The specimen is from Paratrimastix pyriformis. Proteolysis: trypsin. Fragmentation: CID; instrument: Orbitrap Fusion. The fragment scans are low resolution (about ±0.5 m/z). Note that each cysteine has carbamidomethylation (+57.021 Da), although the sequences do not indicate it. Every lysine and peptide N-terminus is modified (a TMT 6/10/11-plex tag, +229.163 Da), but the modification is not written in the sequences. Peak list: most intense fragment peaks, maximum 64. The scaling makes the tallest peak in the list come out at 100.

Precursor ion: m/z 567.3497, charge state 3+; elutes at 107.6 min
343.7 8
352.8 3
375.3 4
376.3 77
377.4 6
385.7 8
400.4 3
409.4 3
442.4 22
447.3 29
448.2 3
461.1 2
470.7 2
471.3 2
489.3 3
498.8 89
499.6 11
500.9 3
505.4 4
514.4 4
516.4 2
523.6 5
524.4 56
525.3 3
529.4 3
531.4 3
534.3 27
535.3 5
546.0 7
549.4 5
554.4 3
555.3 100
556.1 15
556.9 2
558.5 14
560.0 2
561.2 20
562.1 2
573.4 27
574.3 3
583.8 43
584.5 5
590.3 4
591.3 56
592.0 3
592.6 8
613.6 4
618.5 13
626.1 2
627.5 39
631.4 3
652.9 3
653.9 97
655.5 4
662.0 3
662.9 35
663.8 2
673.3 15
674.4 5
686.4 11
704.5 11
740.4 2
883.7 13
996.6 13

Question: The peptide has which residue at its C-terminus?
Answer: Lysine, written K.

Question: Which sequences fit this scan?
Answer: ATEAAPLLLGSAK (near certain)

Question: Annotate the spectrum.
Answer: {"y1": 376.3, "y1 isotope": 377.4, "y6++": 409.4, "b7++": 442.4, "y2": 447.3, "y2 isotope": 448.2, "b8++": 498.8, "y3-H2O": 516.4, "b3": 531.4, "y3": 534.3, "y3 isotope": 535.3, "b9++": 555.3, "y4-H2O": 573.4, "y4-H2O isotope": 574.3, "b10++": 583.8, "y4": 591.3, "b11-H2O++": 618.5, "b11++": 627.5, "b12-H2O++": 653.9, "b12++": 662.9, "b5": 673.3, "b5 isotope": 674.4, "y5-H2O": 686.4, "y5": 704.5, "b7": 883.7, "b8": 996.6}

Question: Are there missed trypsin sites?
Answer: There are none.

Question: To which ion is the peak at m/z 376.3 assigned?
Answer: The signal at m/z 376.3 is annotated y1: the last residue (K), charge 1+.

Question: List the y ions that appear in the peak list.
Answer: y1, y2, y3, y4, y5 and y6.